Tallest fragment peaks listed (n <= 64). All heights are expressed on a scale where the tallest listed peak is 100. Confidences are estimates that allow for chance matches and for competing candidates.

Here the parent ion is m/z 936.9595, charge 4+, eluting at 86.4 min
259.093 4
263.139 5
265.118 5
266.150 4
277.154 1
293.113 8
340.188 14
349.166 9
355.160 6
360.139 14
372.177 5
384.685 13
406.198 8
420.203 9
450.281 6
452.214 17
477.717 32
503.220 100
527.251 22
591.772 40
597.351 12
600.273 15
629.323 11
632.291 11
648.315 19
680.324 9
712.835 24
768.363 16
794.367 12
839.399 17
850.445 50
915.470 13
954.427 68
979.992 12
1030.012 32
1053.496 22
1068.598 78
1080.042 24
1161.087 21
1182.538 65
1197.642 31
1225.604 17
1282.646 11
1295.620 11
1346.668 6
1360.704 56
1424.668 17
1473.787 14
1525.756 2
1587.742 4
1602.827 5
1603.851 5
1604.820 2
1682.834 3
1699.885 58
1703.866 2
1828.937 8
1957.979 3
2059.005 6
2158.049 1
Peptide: SRGSDPPAADVEIEYVTEEPEIYEPNFIFFKR (99%)
Chemical formula: C171H250N40O55; Mass error: +2.5 ppm; Bonds covered: 22 of 31; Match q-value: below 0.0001; Protein: Splicing factor 3B subunit 2 (Sf3b2, Q3UJB0); Residues: 340-371; Precursor neutral mass: 3743.809 Da; Order not shown by the fragments: S1-D5, P25-I28, F30-R32
Identified fragments: y3 at 450.281; y4 at 597.351; y8 at 1068.598; y9 at 1197.642; y10 at 1360.704; y11 at 1473.787; y12 at 1602.827; y13 at 1699.885; y13 2+ at 850.445; y14 at 1828.937; y15 at 1957.979; y16 at 2059.005; y16 2+ at 1030.012; y18 2+ at 1161.087; y19 2+ at 1225.604; y21 2+ at 1346.668; b5 at 503.220; b6 at 600.273; b7 2+ at 349.166; b8 at 768.363; b8 2+ at 384.685; b9 at 839.399; b9 2+ at 420.203; b10 at 954.427; b10 2+ at 477.717; b11 at 1053.496; b11 2+ at 527.251; b12 at 1182.538; b12 2+ at 591.772; b13 at 1295.620; b13 2+ at 648.315; b14 at 1424.668; b14 2+ at 712.835; b15 2+ at 794.367; EE internal at 259.093; YV internal at 263.139; EY-CO internal at 265.118; PPA internal at 266.150; IY internal at 277.154; EY internal at 293.113; PEI internal at 340.188; PAAD internal at 355.160; TEE internal at 360.139; EIE internal at 372.177; IEY internal at 406.198; PPAAD internal at 452.214; PEIYE internal at 632.291

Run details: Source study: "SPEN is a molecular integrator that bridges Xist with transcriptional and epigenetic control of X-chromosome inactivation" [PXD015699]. Material from Mus musculus was analysed. The sample: material: nuclear extract; extract: GFP-trap immunoprecipitate. Digestion of the proteins employed trypsin. Setup: Q Exactive HF-X, HCD.